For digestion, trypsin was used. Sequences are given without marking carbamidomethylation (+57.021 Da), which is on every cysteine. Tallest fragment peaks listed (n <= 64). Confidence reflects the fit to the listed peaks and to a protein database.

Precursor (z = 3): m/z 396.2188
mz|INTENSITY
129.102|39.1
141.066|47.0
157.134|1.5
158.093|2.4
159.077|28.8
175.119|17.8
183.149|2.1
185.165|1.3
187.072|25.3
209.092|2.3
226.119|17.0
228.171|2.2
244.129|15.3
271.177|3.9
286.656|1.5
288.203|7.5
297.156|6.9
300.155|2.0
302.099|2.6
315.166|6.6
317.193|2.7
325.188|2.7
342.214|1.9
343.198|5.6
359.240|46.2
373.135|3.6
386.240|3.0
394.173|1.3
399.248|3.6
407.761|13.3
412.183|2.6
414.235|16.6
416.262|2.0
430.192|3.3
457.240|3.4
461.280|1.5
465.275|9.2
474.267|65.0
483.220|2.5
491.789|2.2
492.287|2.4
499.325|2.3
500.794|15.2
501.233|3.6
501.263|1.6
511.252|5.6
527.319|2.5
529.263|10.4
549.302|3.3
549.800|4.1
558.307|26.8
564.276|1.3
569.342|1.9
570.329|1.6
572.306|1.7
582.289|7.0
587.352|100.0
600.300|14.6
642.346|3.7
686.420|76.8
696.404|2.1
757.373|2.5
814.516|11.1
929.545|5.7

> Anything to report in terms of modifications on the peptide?
No, there is none to report.

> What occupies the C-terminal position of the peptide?
It is arginine (R).

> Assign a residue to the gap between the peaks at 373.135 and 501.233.
Measured gap 128.098 versus residue mass 128.095: a match to lysine (K).

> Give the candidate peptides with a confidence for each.
ADADKVIDALR (almost certain)

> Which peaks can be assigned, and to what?
175.119 y1, 288.203 y2, 359.240 y3, 474.267 y4, 587.352 y5, 686.420 y6, 814.516 y7, 407.761 y7^2, 929.545 y8, 465.275 y8^2, 500.794 y9^2, 558.307 y10^2, 187.072 b2, 373.135 b4, 501.233 b5, 600.300 b6, 158.093 y1-NH3, 271.177 y2-NH3, 342.214 y3-NH3, 457.240 y4-NH3, 569.342 y5-H2O, 570.329 y5-NH3, 399.248 y7-NH3^2, 491.789 y9-H2O^2, 549.302 y10-H2O^2, 483.220 b5-H2O, 582.289 b6-H2O, 159.077 a2, 572.306 a6, 228.171 int(KV), 244.129 int(DK), 300.155 int(IDA), 302.099 int(DAD), 315.166 int(ADK), 343.198 int(DKV), 414.235 int(ADKV), 430.192 int(DADK), 492.287 y9-H2O^2+i, 549.800 y10-H2O^2+i